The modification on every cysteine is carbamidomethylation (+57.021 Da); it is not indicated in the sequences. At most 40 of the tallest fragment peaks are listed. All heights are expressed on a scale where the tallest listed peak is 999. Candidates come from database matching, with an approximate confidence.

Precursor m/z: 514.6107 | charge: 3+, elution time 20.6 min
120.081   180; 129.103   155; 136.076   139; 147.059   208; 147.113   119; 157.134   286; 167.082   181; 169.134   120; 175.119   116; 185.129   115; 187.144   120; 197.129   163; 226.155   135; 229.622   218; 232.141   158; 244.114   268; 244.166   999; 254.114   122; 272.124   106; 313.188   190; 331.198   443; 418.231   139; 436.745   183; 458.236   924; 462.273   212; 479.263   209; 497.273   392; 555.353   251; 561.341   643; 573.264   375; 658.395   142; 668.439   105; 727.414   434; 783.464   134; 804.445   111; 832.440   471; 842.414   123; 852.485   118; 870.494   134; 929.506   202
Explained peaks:
y4: 458.236
y5: 573.264
b5: 555.353
y4(2+): 229.622
y2: 232.141
b7: 783.464
b8: 870.494
b8-18: 852.485
y1: 175.119
b6: 668.439
ID: KELLALDSVDPEGR
Estimated probability: 99%
Modifications: none
Molecular formula: C66H112N18O24
Calculated mass: 1540.8097 Da
Precursor error: +0.4 ppm
Explained intensity: 26%
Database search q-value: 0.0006
From protein: BAG family molecular chaperone regulator 3 (BAG3, O95817)
Taxon: Homo sapiens
Cleavage: one end was not made by the enzyme

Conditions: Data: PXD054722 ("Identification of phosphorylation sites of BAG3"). Source species: Homo sapiens. The digest was prepared with trypsin. Mass spectrometer: Q Exactive. Fragmentation method: HCD.